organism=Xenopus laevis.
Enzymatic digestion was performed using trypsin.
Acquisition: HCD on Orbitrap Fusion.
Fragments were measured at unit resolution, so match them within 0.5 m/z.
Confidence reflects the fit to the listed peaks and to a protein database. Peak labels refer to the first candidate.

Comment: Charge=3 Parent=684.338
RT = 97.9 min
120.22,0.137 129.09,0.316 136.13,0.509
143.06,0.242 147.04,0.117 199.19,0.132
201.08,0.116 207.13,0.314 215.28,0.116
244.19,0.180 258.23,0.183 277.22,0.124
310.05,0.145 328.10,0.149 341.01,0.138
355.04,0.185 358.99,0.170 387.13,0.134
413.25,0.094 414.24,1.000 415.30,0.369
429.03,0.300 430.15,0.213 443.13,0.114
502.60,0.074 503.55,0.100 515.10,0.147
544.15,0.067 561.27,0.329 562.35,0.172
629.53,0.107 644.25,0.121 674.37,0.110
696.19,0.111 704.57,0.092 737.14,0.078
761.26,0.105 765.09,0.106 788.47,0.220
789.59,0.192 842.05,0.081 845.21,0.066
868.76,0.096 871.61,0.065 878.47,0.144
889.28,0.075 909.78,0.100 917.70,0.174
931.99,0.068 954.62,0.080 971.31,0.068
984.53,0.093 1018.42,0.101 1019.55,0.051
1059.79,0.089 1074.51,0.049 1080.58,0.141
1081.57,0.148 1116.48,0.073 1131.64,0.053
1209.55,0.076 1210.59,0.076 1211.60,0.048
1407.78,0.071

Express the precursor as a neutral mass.
Take the m/z, subtract 1.00728, multiply what remains by 3, and you get 2049.992 Da.

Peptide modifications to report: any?
No, nothing to report.

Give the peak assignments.
m/z 120.22: imm(F)
m/z 129.09: y1-H2O
m/z 136.13: imm(Y)
m/z 143.06: b2
m/z 147.04: y1
m/z 258.23: b3
m/z 414.24: y4
m/z 415.30: y4 iso1
m/z 561.27: y5
m/z 644.25: b7
m/z 674.37: y6
m/z 704.57: y12^2
m/z 788.47: y7
m/z 971.31: b10
m/z 1080.58: y9
m/z 1116.48: b11-H2O
m/z 1209.55: y10
m/z 1407.78: y12

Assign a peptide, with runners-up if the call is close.
  AADSLADPTEYENLFPGLK - 0.99

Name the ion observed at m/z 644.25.
You are looking at b7 at m/z 644.25, which corresponds to the first 7 residues (AADSLAD), charge 1+.